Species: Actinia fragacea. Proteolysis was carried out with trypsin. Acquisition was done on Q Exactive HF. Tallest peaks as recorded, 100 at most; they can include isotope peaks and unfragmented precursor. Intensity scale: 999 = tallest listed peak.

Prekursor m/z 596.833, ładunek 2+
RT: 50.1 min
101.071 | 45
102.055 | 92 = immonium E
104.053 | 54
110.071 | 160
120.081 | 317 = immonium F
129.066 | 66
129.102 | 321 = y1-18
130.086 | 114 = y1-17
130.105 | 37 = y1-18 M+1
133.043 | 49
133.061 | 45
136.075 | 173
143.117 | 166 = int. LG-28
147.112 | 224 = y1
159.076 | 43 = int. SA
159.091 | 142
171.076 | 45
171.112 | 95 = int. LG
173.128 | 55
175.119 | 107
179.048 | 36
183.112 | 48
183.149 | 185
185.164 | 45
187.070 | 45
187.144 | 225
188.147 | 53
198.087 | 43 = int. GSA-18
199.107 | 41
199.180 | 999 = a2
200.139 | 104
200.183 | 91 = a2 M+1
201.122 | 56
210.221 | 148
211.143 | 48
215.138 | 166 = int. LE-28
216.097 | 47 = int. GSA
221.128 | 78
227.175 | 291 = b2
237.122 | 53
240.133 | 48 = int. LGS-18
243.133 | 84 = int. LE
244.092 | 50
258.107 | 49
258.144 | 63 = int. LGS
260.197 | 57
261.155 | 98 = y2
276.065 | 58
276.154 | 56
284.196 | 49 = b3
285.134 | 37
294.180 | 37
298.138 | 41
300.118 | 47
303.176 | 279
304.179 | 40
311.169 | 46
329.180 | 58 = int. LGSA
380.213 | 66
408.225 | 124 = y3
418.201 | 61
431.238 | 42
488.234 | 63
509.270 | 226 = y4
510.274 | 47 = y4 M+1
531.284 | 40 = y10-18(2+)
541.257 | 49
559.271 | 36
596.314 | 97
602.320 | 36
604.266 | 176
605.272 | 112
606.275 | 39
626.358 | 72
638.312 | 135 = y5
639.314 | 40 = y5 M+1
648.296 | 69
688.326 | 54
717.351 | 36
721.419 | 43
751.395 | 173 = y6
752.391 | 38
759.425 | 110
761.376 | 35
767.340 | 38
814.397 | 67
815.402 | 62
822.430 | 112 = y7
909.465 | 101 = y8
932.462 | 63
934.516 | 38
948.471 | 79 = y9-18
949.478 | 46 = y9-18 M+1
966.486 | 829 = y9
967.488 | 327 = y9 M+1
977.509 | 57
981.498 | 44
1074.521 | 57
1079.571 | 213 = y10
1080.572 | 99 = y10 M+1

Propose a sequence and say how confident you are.
ILGSALETFNK
Est. probability: 0.99

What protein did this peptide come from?
WASH complex subunit 5-like (LOC116289311, A0A6P8HA80, Actinia tenebrosa), residues 971 to 981.

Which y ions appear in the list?
y1, y2, y3, y4, y5, y6, y7, y8, y9 and y10.

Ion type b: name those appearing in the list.
b2 and b3.

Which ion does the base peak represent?
At m/z 199.180: a2, corresponding to the first 2 residues (IL), charge 1+, minus CO.